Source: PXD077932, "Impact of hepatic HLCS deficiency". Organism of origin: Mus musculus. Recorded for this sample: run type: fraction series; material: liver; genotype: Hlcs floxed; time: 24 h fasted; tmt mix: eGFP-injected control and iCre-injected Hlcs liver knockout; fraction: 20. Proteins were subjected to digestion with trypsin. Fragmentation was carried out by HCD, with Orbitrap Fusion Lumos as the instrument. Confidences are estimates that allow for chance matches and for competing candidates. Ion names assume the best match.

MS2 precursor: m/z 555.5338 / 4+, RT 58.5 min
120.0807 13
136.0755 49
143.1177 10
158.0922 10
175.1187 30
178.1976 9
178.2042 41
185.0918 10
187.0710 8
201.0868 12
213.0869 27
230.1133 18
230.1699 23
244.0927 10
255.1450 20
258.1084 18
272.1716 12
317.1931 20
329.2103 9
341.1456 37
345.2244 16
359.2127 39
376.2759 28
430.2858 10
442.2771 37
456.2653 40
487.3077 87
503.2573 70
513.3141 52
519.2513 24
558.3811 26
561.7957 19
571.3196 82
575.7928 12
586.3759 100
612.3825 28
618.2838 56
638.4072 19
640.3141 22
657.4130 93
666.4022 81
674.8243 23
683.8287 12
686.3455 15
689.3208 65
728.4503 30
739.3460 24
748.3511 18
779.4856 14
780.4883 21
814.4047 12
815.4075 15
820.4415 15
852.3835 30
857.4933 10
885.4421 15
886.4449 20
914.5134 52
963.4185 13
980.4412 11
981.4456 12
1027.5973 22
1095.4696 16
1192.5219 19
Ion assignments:
ion	m/z
y1	175.1187
y3	317.1931
y5	503.2573
y6	618.2838
y7	689.3208
y8	852.3835
y9	980.4412
y10	1095.4696
y11	1192.5219
b2	430.2858
b3	487.3077
b4	586.3759
b5	657.4130
b6	728.4503
b7	857.4933
b8	914.5134
b9	1027.5973
y1-NH3	158.0922
y9-NH3	963.4185
a4	558.3811
internal PD-CO	185.0918
internal EG	187.0710
internal AE	201.0868
internal PD	213.0869
internal DQ	244.0927
internal AEG	258.1084
internal PDQ	341.1456
immonium Y	136.0755
whole tag	230.1699
y9 isotope	981.4456
Match: (+229.16)-SLGVAAEGLPDQYADGEAAR
Estimated confidence: high, 99%
Competing matches: none
Formula: C92[13C]4H152N25[15N]O34; Theoretical neutral mass: 2218.1069 Da; Intensity explained: 54%; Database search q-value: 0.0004